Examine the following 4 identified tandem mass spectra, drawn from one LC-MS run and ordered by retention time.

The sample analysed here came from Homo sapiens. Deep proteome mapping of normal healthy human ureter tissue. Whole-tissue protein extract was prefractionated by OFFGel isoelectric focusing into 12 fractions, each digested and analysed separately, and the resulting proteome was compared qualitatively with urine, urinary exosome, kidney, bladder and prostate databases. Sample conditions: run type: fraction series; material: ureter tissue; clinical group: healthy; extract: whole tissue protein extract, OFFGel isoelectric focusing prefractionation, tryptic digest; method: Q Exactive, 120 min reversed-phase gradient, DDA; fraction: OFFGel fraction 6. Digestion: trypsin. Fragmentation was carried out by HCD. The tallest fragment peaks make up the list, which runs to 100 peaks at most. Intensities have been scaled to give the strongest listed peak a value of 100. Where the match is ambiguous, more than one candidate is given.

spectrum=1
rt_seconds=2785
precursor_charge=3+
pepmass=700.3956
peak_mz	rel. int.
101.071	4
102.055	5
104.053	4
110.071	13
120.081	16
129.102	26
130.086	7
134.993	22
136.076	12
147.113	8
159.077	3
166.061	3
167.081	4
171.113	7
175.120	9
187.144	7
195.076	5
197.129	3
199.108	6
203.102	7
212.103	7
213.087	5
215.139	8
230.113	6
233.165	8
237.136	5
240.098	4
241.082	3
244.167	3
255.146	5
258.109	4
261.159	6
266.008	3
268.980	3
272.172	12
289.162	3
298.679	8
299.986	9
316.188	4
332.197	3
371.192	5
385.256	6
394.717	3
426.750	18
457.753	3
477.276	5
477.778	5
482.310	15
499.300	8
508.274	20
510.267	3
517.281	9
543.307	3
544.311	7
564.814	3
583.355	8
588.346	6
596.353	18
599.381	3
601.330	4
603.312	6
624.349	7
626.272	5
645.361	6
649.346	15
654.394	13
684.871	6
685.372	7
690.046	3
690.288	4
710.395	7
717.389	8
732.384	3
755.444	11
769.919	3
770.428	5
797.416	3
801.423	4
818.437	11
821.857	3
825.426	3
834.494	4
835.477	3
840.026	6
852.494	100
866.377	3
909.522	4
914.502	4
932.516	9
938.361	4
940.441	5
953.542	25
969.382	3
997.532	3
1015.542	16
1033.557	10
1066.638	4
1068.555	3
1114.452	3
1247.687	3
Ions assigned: 171.113 (internal TP-CO); 175.120 (y1); 187.144 (internal IT-CO); 197.129 (internal IT-H2O); 199.108 (internal TP); 203.102 (b2); 215.139 (internal IT); 255.146 (y2-NH3); 272.172 (y2); 316.188 (internal TIT); 371.192 (internal TPTA); 385.256 (y3); 426.750 (y8++); 457.753 (b9-H2O++); 477.276 (y9++); 477.778 (y9++ M+1); 482.310 (y4); 508.274 (b10-H2O++); 517.281 (b10++); 544.311 (b5); 564.814 (b11-H2O++); 583.355 (y5); 624.349 (b12++); 645.361 (b6); 654.394 (y6); 732.384 (b7); 755.444 (y7); 769.919 (y15-NH3++); 770.428 (y15-NH3++ M+1); 801.423 (b8-H2O); 834.494 (y8-H2O); 835.477 (y8-NH3); 852.494 (y8); 914.502 (b18++); 932.516 (b9); 953.542 (y9); 1015.542 (b10-H2O); 1033.557 (b10); 1066.638 (y10); 1247.687 (b12)
Assignment: TTNKVTSSITITPTATPLPR, probability 0.99
Precursor error: +0.8 ppm
Protein's organism: Homo sapiens
Neutral mass: 2098.165 Da

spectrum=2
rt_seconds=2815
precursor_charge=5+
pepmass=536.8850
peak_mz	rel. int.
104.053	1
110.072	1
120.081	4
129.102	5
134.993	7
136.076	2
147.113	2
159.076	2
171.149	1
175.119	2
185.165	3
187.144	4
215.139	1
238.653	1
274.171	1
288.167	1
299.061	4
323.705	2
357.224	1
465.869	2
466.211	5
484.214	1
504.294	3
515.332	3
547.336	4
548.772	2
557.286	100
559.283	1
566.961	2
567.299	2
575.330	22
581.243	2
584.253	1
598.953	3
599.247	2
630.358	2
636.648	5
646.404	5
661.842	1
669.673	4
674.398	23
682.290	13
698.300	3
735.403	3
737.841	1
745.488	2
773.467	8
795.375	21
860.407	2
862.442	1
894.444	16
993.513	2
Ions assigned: 110.072 (imm. H); 120.081 (imm. F); 175.119 (y1); 187.144 (internal IT-CO); 215.139 (internal IT); 288.167 (b5++); 357.224 (b3); 484.214 (internal DPRD); 504.294 (b4); 515.332 (y4); 547.336 (a5); 548.772 (y9-NH3++); 557.286 (y9++); 575.330 (b5); 598.953 (y15+++); 630.358 (y5); 636.648 (y16+++); 646.404 (a6); 669.673 (y17+++); 674.398 (b6); 773.467 (b7); 860.407 (y7)
Assignment: TRVFAVVITDGRHDPRDDDLNLR, probability 0.99
Precursor error: +1.7 ppm
Protein's organism: Homo sapiens
Neutral mass: 2679.389 Da

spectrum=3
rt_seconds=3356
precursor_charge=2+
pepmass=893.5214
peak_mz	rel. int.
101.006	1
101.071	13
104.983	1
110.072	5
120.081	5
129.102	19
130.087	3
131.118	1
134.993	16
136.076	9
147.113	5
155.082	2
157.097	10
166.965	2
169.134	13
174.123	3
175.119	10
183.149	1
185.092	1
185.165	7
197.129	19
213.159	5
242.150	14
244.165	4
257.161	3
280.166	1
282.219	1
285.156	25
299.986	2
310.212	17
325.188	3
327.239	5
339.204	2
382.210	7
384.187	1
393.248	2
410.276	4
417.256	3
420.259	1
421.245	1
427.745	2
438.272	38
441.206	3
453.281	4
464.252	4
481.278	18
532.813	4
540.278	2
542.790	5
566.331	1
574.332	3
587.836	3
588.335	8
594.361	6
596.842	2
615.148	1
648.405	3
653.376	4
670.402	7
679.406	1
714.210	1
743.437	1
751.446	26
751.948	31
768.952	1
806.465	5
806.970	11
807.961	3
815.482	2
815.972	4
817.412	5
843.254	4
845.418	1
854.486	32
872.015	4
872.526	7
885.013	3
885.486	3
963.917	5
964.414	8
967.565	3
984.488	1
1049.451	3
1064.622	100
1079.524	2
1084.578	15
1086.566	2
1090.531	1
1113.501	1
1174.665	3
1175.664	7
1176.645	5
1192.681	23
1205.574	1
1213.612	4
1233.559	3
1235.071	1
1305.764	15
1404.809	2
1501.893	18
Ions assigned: 101.071 (imm. Q); 129.102 (a1); 155.082 (internal PG); 157.097 (b1); 169.134 (internal PV-CO); 175.119 (y1); 185.092 (internal PS); 185.165 (internal VL-CO); 197.129 (internal PV); 213.159 (internal VL); 242.150 (internal LQ); 257.161 (a2); 285.156 (b2); 310.212 (internal PVL); 325.188 (internal QPV); 339.204 (internal LQP); 382.210 (b3); 417.256 (y4); 427.745 (y9++); 438.272 (internal QPVL); 453.281 (a4); 464.252 (b4-NH3); 481.278 (b4); 532.813 (y11++); 587.836 (y12-H2O++); 588.335 (y12-NH3++); 594.361 (b5); 596.842 (y12++); 648.405 (internal PVLQPL); 670.402 (y7); 751.446 (y15++); 751.948 (y15++ M+1); 806.465 (b16++); 806.970 (y16-NH3++); 815.482 (y16++); 854.486 (y9); 885.013 (parent-NH3++); 967.565 (y10); 1064.622 (y11); 1174.665 (y12-H2O); 1175.664 (y12-NH3); 1192.681 (y12); 1305.764 (y13); 1501.893 (y15)
Assignment: [Carbamyl]-LQPVLQPLPSPGVGGKR, probability 0.99
Precursor error: +1.2 ppm
Protein's organism: Homo sapiens
Neutral mass: 1785.028 Da

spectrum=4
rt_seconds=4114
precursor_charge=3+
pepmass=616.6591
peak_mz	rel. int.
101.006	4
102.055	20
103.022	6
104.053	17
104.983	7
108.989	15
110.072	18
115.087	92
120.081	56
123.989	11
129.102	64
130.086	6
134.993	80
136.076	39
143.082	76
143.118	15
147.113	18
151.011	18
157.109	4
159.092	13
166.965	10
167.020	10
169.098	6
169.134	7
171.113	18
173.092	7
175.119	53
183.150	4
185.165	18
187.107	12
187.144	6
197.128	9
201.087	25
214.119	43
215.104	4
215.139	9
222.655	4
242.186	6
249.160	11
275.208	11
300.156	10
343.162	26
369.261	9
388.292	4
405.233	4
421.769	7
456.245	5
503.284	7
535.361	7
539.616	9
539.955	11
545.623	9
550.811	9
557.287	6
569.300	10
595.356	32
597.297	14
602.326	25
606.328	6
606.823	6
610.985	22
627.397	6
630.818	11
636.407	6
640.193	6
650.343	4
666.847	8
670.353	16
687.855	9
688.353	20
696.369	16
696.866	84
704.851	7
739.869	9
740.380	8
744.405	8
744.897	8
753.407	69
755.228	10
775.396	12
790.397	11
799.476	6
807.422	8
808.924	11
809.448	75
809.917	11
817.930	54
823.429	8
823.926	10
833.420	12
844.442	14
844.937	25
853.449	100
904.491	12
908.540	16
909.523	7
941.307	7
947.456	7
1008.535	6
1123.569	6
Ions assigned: 102.055 (imm. E); 115.087 (a1); 136.076 (imm. Y); 143.082 (b1); 157.109 (y1-H2O); 173.092 (internal AE-CO); 175.119 (y1); 201.087 (internal AE); 214.119 (b2); 222.655 (y3++); 343.162 (b3); 421.769 (y6++); 456.245 (b4); 545.623 (y12+++); 550.811 (y8++); 569.300 (y13+++); 606.328 (y9-H2O++); 606.823 (y9-NH3++); 610.985 (parent-NH3+++); 687.855 (y10-H2O++); 688.353 (y10-NH3++); 696.866 (y10++); 744.405 (y11-H2O++); 744.897 (y11-NH3++); 753.407 (y11++); 808.924 (y12-H2O++); 817.930 (y12++); 844.442 (y13-H2O++); 844.937 (y13-NH3++); 853.449 (y13++)
Assignment: [Carbamyl]-VAELYEEELRELRR, probability 0.99
Precursor error: +0.9 ppm
Protein's organism: Homo sapiens
Neutral mass: 1846.955 Da